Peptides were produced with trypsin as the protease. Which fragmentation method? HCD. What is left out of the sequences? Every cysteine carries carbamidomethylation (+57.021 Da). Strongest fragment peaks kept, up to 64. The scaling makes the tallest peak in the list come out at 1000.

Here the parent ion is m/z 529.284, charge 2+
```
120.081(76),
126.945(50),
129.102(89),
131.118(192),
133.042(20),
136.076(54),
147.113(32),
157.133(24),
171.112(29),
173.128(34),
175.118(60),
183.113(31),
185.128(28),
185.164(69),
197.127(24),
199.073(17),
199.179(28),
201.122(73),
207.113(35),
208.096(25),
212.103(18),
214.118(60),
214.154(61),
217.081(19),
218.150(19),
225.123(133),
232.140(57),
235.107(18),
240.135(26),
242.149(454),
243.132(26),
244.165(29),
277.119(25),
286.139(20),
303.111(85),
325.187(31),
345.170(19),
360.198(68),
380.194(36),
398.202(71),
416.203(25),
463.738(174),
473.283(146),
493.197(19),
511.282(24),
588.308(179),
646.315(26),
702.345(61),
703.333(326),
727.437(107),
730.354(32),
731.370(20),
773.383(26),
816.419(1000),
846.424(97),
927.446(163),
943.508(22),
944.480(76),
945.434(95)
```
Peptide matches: {"IQIDDLQGR": "99%"}
Modifications: none
Chemical formula: C44H76N14O16
Theoretical neutral mass: 1056.5564 Da
Matched intensity: 59%
Bond coverage: 8 of 8
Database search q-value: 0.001
Neutral mass: 1056.553 Da
Peak annotations: 175.118: y(1), 214.154: a(2), 225.123: b(2)-NH3, 232.140: y(2), 242.149: b(2), 360.198: y(3), 463.738: y(8)-H2O²⁺, 473.283: y(4), 588.308: y(5), 703.333: y(6), 816.419: y(7), 927.446: y(8)-NH3, 944.480: y(8)
Probably co-isolated: LGDASYSFAK, 2+, precursor 529.76. Ions: 147.113: y(1), 171.112: b(2), 218.150: y(2), 286.139: b(3), 702.345: y(6), 773.383: y(7), 945.434: y(9)